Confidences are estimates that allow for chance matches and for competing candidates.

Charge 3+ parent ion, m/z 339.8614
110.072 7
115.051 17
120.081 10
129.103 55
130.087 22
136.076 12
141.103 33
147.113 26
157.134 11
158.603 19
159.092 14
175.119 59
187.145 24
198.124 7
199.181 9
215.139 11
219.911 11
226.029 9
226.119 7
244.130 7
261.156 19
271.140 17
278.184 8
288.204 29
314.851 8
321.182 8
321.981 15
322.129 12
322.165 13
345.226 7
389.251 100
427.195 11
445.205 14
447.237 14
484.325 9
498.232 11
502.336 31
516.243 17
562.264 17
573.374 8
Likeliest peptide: K(+114.04)SDALTLR
Reliability: secure, 99%
Elemental formula: C42H76N14O15
Monoisotopic mass: 1016.5615 Da
Mass error: +0.9 ppm
Cleavages seen: 5 of 7
Measured neutral mass: 1016.562 Da
Residues the ladder does not order: K1-D3
Fragment matches: y1 175.119; y2 288.204; y3 389.251; y4 502.336; y5 573.374; b3 445.205; b4 516.243; y4-H2O 484.325; y5-H2O^2 278.184; b3-H2O 427.195; b4-H2O 498.232; int LT-CO 187.145; int LT 215.139

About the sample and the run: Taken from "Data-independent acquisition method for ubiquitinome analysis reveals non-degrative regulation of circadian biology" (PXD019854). Sample organism: Homo sapiens. Sample details: strain: U2OS; material: cells; treatment: MG132 (proteasome inhibitor); dose: 10 µM; time: 4 h; medium: DMEM with 10% fetal bovine serum; extract: diGly (K-ε-GG) antibody enrichment; fraction: pool P1. Protease for the digest: trypsin. Spectra were acquired by HCD fragmentation; the instrument was Q Exactive.